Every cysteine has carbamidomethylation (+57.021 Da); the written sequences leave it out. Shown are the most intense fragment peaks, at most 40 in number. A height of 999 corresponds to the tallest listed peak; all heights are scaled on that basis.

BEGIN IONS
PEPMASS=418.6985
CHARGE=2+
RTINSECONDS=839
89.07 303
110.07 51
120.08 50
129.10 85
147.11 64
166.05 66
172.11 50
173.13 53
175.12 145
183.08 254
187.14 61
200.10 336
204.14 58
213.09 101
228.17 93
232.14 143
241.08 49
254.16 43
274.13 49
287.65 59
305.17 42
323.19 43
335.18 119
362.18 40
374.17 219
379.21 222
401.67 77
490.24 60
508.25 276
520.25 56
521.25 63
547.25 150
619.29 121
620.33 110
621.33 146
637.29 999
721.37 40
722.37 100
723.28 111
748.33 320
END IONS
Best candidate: AQEEFGR
Certainty: 99%
Other contenders: none
Precursor error: +0.0 ppm; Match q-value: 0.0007; Taxon: Equus caballus; Observed mass: 835.382 Da; Residues whose order the peaks leave open: A1-Q2
Fragment assignments: 175.12 = y1, 232.14 = y2, 379.21 = y3, 508.25 = y4, 637.29 = y5, 200.10 = b2, 362.18 = y3-NH3, 490.24 = y4-H2O, 619.29 = y5-H2O, 748.33 = y6-NH3, 374.17 = y6-H2O++, 183.08 = b2-NH3, 172.11 = a2, 120.08 = F immonium

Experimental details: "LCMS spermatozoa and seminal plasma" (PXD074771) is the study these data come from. Source organism: Equus caballus. The sample: material: seminal plasma. Protease: trypsin. The fragmentation method was HCD, and the measurements were made on Q Exactive HF.